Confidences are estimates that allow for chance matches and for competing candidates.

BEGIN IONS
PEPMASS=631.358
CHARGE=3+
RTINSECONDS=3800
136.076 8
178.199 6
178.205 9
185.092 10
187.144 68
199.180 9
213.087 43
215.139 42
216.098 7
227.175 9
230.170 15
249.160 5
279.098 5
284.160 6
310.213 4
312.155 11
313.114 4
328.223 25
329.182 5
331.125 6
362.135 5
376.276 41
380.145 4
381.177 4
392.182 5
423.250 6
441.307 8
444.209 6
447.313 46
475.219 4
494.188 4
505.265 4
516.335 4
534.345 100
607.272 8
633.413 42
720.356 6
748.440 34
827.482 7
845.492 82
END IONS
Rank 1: TIILYDTNLPDVSAK(tmt) - confident
Share of listed intensity explained: 93% | Backbone bonds with an ion: 9 of 14 | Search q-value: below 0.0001 | Protein: Ketohexokinase (Khk, P97328) | Position in protein: 109-123 | Species: Mus musculus | Order not fixed by the main ion series: T1-I2, Y5-L9
Matched peaks: 534.345 y3, 845.492 y6, 187.144 a2, 447.313 y2, 213.087 int PD, 633.413 y4, 215.139 b2, 376.276 y1, 748.440 y5, 328.223 b3, 230.170 cleaved tag, 312.155 int PDV, 185.092 int PD-28, 227.175 int II, 199.180 int II-28, 441.307 b4, 136.076 imm(Y), 827.482 y6-18, 216.098 int TN, 331.125 int DTN, 444.209 int DTNL, 423.250 y6^2+, 279.098 int YD, 392.182 int LYD, 362.135 int YDT-18, 329.182 int TNL, 380.145 int YDT, 310.213 b3-18, 313.114 int DTN-18, 516.335 y3-18, 505.265 int ILYD, 494.188 int YDTN

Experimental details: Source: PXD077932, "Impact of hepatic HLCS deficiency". The sample analysed here came from Mus musculus. Recorded for this sample: run type: fraction series; material: liver; genotype: Hlcs floxed; time: 24 h fasted; tmt mix: eGFP-injected control and iCre-injected Hlcs liver knockout; fraction: 13. Digestion was done with trypsin. Precursors were fragmented using HCD; instrument: Orbitrap Fusion Lumos.